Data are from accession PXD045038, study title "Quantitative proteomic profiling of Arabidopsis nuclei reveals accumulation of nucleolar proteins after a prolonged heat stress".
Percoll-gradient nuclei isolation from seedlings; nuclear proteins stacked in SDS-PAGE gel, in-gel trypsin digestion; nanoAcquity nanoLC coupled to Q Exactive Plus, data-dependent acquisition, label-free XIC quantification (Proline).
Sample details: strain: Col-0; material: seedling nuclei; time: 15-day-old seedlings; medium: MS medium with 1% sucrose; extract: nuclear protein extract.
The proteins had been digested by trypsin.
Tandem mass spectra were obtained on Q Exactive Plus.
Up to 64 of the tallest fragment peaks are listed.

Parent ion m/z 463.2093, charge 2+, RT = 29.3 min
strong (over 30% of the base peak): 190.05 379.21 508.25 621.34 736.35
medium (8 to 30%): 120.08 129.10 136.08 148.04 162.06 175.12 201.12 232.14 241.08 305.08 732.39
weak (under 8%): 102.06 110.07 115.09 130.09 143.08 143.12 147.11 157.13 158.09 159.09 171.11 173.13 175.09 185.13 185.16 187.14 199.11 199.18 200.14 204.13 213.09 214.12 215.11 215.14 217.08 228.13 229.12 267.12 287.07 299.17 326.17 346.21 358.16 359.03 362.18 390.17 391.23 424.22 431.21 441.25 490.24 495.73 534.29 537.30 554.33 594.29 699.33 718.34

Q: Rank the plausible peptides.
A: [Acetyl]-M[Oxidation]DLEFGR (99%)

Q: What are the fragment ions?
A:
m/z 175.12: y1
m/z 232.14: y2
m/z 379.21: y3
m/z 508.25: y4
m/z 621.34: y5
m/z 736.35: y6
m/z 190.05: b1
m/z 305.08: b2
m/z 158.09: y1-NH3
m/z 215.11: y2-NH3
m/z 362.18: y3-NH3
m/z 490.24: y4-H2O
m/z 718.34: y6-H2O
m/z 241.08: b2-CH4SO
m/z 287.07: b2-H2O
m/z 162.06: a1
m/z 390.17: a3
m/z 431.21: precursor-CH4SO++
m/z 201.12: internal DL-CO
m/z 229.12: internal DL
m/z 358.16: internal DLE
m/z 102.06: imm(E)
m/z 120.08: imm(F)

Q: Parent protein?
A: 17.7 kDa class II heat shock protein (HSP17.7, O81822), residues 1 to 7.

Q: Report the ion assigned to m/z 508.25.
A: The identity of the m/z 508.25 peak is y4: the last 4 residues (EFGR), charge 1+.

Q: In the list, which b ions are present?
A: b1 and b2.

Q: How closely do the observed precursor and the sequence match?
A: m/z calculated: 463.2078. Resulting error: +3.2 ppm.